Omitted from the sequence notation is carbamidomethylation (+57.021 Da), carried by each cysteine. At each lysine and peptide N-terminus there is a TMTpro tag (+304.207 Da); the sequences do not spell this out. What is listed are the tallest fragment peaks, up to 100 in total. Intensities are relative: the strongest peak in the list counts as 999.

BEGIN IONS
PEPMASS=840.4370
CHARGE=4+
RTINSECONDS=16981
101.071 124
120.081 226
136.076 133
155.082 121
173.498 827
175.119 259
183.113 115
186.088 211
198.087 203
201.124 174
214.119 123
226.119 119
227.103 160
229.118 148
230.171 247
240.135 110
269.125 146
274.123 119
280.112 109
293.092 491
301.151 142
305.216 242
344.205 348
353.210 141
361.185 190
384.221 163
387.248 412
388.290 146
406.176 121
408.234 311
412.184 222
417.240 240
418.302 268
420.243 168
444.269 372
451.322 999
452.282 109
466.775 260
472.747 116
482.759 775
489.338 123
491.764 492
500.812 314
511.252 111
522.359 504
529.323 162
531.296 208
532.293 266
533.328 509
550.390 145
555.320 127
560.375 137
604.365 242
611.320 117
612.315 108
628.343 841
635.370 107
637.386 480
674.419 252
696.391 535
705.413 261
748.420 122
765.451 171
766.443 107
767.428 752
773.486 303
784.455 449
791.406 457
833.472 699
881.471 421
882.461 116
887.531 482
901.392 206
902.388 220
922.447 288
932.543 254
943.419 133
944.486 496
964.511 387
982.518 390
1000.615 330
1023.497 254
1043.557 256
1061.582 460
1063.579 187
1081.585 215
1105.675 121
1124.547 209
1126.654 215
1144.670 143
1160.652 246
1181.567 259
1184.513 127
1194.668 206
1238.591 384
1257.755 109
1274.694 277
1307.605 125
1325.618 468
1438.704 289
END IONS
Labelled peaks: y1 451.322, y2 522.359, y3 637.386, y4 784.455, y5 944.486, y5 2+ 472.747, y6 1043.557, b1 418.302, b2 533.328, b3 604.365, b4 705.413, b5 833.472, b6 932.543, b7 1061.582, b8 1160.652, b9 1274.694, y4-H2O 766.443, y4-NH3 767.428, y4-NH3 2+ 384.221, ATQ internal 301.151, PEGQ internal 412.184, PEGQV internal 511.252, imm. Q 101.071, imm. F 120.081, tag ion 305.216
Possible identities:
#1 IDATQVEVNPFGETPEGQVVCFDAK (99%)
Chemical formula: C136[13C]14H234N32[15N]4O48S
Monoisotopic mass: 3357.7048 Da
Matched intensity: 32%
Taxon: Mus musculus
Neutral mass: 3357.719 Da
Order taken from the database: P10-V19

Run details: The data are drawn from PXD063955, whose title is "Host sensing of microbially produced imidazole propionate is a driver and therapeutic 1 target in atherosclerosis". The sample is from Mus musculus. Cleaved with trypsin. How were the spectra acquired? On Orbitrap Fusion, using HCD.